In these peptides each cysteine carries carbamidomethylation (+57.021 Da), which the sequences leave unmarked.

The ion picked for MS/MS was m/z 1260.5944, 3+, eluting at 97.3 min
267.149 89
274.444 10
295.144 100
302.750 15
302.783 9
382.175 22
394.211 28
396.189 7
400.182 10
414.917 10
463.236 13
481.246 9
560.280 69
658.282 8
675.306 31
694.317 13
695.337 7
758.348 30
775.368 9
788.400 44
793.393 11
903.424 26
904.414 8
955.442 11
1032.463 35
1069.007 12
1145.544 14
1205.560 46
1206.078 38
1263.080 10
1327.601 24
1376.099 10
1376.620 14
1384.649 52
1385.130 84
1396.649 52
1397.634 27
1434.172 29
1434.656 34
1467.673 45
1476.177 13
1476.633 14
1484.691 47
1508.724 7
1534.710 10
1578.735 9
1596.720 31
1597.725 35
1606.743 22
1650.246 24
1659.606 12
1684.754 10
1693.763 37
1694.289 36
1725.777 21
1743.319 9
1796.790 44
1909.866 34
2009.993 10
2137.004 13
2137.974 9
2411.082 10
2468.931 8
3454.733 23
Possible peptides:
1. FFVSSGSVTVN[Deamidated]EDSSVQVLAEEAHNIEDIDANEAR | good, 95%
PTMs: deamidation on N11 | Protein: ATP synthase F(1) complex subunit delta, mitochondrial (ATPsyndelta, Q9W2X6) | Residues: 86-120 | Observed mass: 3778.761 Da | Residues whose order the peaks leave open: G6-S7, V8-T9, S14-V16, Q17-V18, H24-N25, A31-R35
Interpreted peaks: a(2) = 267.149, b(2) = 295.144, b(3) = 394.211, b(4)-H2O = 463.236, b(4) = 481.246, y(5) = 560.280, y(6)-NH3 = 658.282, y(6) = 675.306, b(7)-H2O = 694.317, y(7) = 788.400, b(8)-H2O = 793.393, y(8) = 903.424, y(17)(2+) = 955.442, y(9) = 1032.463, y(19)(2+) = 1069.007, y(10) = 1145.544, y(22)(2+) = 1205.560, y(23)(2+) = 1263.080, y(24)(2+) = 1327.601, y(25)-H2O(2+) = 1376.099, y(25)-NH3(2+) = 1376.620, y(25)(2+) = 1385.130, y(12) = 1396.649, y(26)(2+) = 1434.656, y(13) = 1467.673, y(27)-H2O(2+) = 1476.177, y(28)(2+) = 1534.710, y(14)-H2O = 1578.735, y(14) = 1596.720, y(30)-H2O(2+) = 1597.725, y(30)(2+) = 1606.743, y(31)(2+) = 1650.246, y(32)-H2O(2+) = 1684.754, y(32)(2+) = 1693.763, b(32)-H2O(2+) = 1694.289, y(15) = 1725.777, y(33)(2+) = 1743.319, y(16) = 1796.790, y(17) = 1909.866, y(19) = 2137.004

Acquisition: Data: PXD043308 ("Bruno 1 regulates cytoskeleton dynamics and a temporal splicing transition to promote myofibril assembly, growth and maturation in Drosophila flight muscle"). Origin (species): Drosophila melanogaster. The sample: material: flight muscle. Cleavage enzyme: trypsin. Instrument = Q Exactive HF; fragmentation = HCD.